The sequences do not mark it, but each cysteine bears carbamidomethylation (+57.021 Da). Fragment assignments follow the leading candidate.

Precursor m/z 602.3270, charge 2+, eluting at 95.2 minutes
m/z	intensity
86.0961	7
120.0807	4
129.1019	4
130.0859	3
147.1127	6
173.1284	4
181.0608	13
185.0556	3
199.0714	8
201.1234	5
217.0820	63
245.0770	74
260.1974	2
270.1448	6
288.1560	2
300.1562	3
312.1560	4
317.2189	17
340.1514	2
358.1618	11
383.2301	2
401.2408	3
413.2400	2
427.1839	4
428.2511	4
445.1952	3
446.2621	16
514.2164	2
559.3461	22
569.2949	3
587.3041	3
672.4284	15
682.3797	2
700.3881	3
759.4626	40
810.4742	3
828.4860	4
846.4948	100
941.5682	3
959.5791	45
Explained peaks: 86.10 is L/I immonium, 129.10 is y1-H2O, 130.09 is y1-NH3, 147.11 is y1, 173.13 is int LS-CO, 201.12 is int LS, 217.08 is a2, 245.08 is b2, 260.20 is y2, 270.14 is int LSS-H2O, 288.16 is int LSS, 300.16 is int IEG, 317.22 is y3, 340.15 is b3-H2O, 358.16 is b3, 401.24 is int LSSI, 413.24 is int IIEG, 427.18 is b4-H2O, 428.25 is y4-H2O, 445.20 is b4, 446.26 is y4, 514.22 is b5-H2O, 559.35 is y5, 672.43 is y6, 759.46 is y7, 828.49 is y8-H2O, 846.49 is y8, 941.57 is y9-H2O, 959.58 is y9
Sequence: DELSSIIEGLK [firm]
Modifications: none
Monoisotopic mass: 1202.6394 Da
Cleavages seen: 9 of 10
Protein match: Cyanobacterial aminoacyl-tRNA synthetase CAAD domain-containing protein (KIW84_023003, A0A9D4YDW2)
Species: Pisum sativum
Measured neutral mass: 1202.639 Da

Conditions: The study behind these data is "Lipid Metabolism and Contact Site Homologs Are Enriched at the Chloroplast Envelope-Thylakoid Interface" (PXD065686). organism=Lathyrus oleraceus. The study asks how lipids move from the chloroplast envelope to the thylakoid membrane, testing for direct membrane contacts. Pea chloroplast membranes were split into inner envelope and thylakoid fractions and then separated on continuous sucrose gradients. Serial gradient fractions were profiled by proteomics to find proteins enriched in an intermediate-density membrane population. Recorded for this sample: material: chloroplast membrane fraction; extract: sucrose gradient membrane fraction, in-gel tryptic digest. Proteins were proteolysed with trypsin. Analysis was carried out on Orbitrap Eclipse.